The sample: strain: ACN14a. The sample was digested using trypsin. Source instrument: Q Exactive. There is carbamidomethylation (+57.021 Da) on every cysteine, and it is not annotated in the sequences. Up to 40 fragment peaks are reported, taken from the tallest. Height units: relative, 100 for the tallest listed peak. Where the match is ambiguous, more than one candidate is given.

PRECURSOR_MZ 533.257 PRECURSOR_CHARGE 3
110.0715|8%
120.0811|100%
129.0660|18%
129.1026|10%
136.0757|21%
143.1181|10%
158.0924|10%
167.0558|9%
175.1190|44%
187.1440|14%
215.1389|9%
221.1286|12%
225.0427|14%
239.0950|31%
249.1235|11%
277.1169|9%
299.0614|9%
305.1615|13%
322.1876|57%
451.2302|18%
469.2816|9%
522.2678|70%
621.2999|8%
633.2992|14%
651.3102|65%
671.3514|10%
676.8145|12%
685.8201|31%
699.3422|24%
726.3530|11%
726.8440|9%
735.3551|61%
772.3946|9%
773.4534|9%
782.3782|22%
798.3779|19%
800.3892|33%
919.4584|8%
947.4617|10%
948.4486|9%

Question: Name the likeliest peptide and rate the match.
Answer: GAVERGETFEAEFR
Confidence: very strong, 99%

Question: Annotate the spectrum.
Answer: 175.1190 (y1), 322.1876 (y2), 451.2302 (y3), 522.2678 (y4), 651.3102 (y5), 798.3779 (y6), 621.2999 (y10^2+), 685.8201 (y11^2+), 735.3551 (y12^2+), 129.0660 (b2), 699.3422 (b7), 800.3892 (b8), 947.4617 (b9), 158.0924 (y1-NH3), 305.1615 (y2-NH3), 633.2992 (y5-H2O), 676.8145 (y11-H2O^2+), 726.3530 (y12-H2O^2+), 726.8440 (y12-NH3^2+), 782.3782 (b8-H2O), 671.3514 (a7), 772.3946 (a8), 919.4584 (a9), 221.1286 (int TF-CO), 249.1235 (int TF), 277.1169 (int FE), 120.0811 (imm. F)

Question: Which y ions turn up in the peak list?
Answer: y1, y2, y3, y4, y5, y6, y10, y11 and y12.

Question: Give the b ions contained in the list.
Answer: b2, b7, b8 and b9.